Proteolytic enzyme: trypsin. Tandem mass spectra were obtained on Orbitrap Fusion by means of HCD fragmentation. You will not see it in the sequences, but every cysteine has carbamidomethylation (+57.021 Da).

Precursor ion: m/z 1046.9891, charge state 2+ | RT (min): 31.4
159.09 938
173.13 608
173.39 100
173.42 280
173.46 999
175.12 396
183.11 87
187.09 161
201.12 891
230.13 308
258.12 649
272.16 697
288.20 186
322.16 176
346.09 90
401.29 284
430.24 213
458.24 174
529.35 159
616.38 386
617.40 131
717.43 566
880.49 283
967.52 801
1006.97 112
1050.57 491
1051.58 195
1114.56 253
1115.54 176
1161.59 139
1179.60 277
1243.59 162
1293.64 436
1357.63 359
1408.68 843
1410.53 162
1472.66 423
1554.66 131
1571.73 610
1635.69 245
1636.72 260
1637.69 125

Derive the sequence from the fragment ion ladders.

With m/z 1046.9891 and charge 2+, the precursor has a neutral mass of 2091.964 Da.

y ions in order from the C-terminus, measured from water plus a proton (19.018):
y1 175.12: +156.10 = R
y2 288.20: +113.08 = L/I
y3 401.29: +113.09 = L/I
y4 529.35: +128.06 = Q
y5 616.38: +87.03 = S
y6 717.43: +101.05 = T
y7 880.49: +163.06 = Y
y8 967.52: +87.03 = S
y9 1114.56: +147.04 = M(+15.99)
y10 1243.59: +129.03 = E
y11 1357.63: +114.04 = N
y12 1472.66: +115.03 = D
Last y ion to MH+: 620.31 = a gap, left open

b ladder (N-terminus first), start = proton (1.007):
b2 201.12: +200.11 = perhaps L/I + S, or T + V (order unknown)
b3 272.16: +71.04 = A
b4 458.24: +186.08 = W

Joining the ladders at b 458.24 and y 1472.66: 163.08 = Y

Together the steps give [200.11]AWYDNEM(+15.99)SYTSQLLR, with each open stretch written as its mass. I and L are not distinguished.

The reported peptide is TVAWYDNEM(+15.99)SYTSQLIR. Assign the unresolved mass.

Gap 200.11 -> TV (200.116)
Peptide mass: 2091.957 Da (calculated).

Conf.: high
Peak annotations: imm W = 159.09, a2+ = 173.13, y1+ = 175.12, b2-H2O+ = 183.11, b2+ = 201.12, internal AW-CO = 230.13, internal AW = 258.12, b3+ = 272.16, y2+ = 288.20, y3+ = 401.29, a4+ = 430.24, b4+ = 458.24, y4+ = 529.35, y5+ = 616.38, y6+ = 717.43, y7+ = 880.49, y8+ = 967.52, y9+ = 1114.56, y10-CH4SO+ = 1179.60, y10+ = 1243.59, y11-CH4SO+ = 1293.64, y11+ = 1357.63, y12-CH4SO+ = 1408.68, y12+ = 1472.66, y13-CH4SO+ = 1571.73